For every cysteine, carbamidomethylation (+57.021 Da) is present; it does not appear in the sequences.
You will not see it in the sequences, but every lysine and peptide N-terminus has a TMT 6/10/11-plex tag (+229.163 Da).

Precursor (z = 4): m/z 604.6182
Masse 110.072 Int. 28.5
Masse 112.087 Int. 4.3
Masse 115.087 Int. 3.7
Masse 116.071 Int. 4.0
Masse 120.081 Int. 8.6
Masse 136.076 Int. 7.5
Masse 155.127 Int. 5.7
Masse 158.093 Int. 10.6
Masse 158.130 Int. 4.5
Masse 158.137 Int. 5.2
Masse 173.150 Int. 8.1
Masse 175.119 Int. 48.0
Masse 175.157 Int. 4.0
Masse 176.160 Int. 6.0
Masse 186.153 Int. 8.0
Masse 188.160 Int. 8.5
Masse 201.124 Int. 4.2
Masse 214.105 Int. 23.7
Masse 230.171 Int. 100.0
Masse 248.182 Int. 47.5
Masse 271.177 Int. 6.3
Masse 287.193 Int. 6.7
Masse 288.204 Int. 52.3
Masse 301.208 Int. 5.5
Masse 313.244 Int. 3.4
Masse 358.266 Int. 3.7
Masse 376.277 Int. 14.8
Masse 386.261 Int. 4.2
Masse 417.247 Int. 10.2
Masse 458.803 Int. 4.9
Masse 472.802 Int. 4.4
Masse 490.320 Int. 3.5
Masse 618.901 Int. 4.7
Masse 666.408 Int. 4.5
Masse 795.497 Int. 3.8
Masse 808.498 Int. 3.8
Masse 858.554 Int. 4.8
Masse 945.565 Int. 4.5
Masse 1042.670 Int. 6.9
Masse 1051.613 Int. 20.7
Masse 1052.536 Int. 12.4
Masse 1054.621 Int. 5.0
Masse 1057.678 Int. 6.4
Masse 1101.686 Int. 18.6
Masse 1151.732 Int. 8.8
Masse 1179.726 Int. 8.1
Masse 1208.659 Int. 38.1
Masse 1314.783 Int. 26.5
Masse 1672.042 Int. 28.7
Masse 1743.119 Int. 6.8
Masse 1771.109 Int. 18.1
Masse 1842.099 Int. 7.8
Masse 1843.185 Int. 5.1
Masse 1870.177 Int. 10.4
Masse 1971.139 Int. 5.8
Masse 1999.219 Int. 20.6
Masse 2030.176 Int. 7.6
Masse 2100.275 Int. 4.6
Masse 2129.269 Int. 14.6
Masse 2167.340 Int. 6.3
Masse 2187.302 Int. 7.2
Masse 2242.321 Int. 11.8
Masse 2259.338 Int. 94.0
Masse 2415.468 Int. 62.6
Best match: GVGKGSLAADKVVEEIR 99%
Mods: only the fixed ones; Chemical formula: C98[13C]12H190N25[15N]3O31; Bonds covered: 11 of 16; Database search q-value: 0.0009; Organism: Homo sapiens; Neutral mass: 2414.444 Da
Labelled peaks: y1 at 175.119 | y2 at 288.204 | y3 at 417.247 | y7 at 1101.686 | y16 at 2129.269 | b1 at 287.193 | b2 at 386.261 | b6²⁺ at 472.802 | b7 at 1057.678 | b10 at 1314.783 | b11 at 1672.042 | b12 at 1771.109 | b13 at 1870.177 | b14 at 1999.219 | y1-NH3 at 158.093 | y2-NH3 at 271.177 | a2 at 358.266 | a12 at 1743.119 | p at 2415.468 | immonium R-NH3 at 112.087 | tag ion at 230.171

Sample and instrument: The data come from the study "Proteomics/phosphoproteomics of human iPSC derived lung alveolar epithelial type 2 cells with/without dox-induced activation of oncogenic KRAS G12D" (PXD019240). Taxonomy: Homo sapiens. Experimental condition: strain: iPSC line with NKX2-1 GFP and SFTPC tdTomato reporters; material: iPSC-derived alveolar epithelial type 2 cells; genotype: doxycycline-inducible KRAS G12D in AAVS1; extract: whole proteome; tmt mix: doxycycline vs vehicle. Peptides were generated by digestion with trypsin. The instrument used was Q Exactive HF-X. Note that fragments of known charge are reported as if singly charged.